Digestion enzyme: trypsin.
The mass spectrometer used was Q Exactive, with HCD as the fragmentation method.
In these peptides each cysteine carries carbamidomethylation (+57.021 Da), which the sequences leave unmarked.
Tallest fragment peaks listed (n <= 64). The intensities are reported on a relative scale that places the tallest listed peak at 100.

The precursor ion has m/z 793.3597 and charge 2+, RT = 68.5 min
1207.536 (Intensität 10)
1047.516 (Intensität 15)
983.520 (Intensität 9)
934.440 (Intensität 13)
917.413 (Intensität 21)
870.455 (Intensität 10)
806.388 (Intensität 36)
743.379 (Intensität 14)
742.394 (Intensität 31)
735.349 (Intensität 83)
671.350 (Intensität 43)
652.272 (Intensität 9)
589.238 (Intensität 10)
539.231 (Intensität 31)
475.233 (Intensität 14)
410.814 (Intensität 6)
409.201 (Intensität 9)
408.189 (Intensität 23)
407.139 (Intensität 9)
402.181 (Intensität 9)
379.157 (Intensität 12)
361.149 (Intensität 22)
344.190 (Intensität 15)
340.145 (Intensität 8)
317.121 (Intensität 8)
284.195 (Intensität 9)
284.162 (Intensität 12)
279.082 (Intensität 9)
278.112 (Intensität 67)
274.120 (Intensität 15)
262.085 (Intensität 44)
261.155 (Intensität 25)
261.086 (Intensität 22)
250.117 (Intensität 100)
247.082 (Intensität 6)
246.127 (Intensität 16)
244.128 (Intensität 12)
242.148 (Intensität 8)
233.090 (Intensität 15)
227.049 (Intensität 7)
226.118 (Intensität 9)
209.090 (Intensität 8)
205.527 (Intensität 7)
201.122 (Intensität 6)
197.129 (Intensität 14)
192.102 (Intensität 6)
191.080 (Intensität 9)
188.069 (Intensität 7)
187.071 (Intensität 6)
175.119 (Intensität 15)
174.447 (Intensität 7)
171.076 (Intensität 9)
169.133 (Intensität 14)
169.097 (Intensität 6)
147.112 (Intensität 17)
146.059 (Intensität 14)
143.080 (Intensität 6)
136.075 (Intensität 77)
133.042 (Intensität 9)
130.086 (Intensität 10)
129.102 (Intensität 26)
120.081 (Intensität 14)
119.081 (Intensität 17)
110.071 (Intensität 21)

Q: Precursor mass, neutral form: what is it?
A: With 1.00728 as the proton mass, (m/z − 1.00728) × 2 = 1584.705 Da.

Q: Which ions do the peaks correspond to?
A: 147.112 y1; 261.155 y2; 408.189 y3; 539.231 y4; 735.349 y6; 806.388 y7; 934.440 y8; 278.112 b2; 379.157 b3; 652.272 b5; 129.102 y1-H2O; 130.086 y1-NH3; 244.128 y2-NH3; 344.190 y3-CH4SO; 475.233 y4-CH4SO; 671.350 y6-CH4SO; 917.413 y8-NH3; 261.086 b2-NH3; 361.149 b3-H2O; 250.117 a2; 169.097 internal-AP; 169.133 internal-PV-CO; 197.129 internal-PV; 242.148 internal-LQ; 246.127 internal-CL-CO; 262.085 internal-TC; 274.120 internal-CL; 279.082 internal-MM[+15.9949]; 402.181 internal-CLQ; 133.042 imm. C(cam); 136.075 imm. Y

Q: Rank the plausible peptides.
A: NYTCLQAPVMM[+15.9949]NK
Confidence: fairly confident, 95%
Other candidates: none close